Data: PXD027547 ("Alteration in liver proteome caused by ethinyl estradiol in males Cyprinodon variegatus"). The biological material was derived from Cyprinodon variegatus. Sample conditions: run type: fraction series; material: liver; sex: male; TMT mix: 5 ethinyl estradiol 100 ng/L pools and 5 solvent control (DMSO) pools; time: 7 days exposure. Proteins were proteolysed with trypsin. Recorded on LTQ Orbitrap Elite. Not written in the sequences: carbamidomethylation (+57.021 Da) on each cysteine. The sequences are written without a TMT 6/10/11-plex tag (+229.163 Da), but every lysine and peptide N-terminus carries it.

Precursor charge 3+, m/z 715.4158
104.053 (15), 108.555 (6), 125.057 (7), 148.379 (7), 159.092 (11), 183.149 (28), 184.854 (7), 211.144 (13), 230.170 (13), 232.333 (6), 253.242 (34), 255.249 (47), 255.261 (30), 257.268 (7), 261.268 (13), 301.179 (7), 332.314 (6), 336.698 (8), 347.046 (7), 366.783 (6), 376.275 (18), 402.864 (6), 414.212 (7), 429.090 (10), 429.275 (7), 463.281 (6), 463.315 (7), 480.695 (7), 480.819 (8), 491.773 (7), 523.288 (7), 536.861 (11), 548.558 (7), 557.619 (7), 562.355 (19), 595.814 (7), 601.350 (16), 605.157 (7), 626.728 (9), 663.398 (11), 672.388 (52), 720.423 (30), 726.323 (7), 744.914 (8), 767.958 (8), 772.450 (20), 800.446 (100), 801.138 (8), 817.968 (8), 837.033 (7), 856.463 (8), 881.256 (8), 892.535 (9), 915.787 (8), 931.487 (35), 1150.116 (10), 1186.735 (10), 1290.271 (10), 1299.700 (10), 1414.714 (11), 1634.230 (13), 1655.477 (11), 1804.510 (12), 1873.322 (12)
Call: LNSGAQMPILGLGTWK
Confidence in the match: almost certain
Mods: only the fixed ones; Molecular formula: C92[13C]8H164N22[15N]2O25S; Theoretical neutral mass: 2143.2229 Da; Precursor error: +1.2 ppm; Explained intensity: 39%; Backbone bonds with an ion: 8 of 15; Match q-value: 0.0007; Residues the ladder does not order: L1-G4, P8-L12
Peaks accounted for:
mz,ion
376.275,y1
562.355,y2
663.398,y3
720.423,y4
772.450,y12++
601.350,b4
672.388,b5
800.446,b6
931.487,b7
104.053,imm. M
159.092,imm. W
230.170,whole tag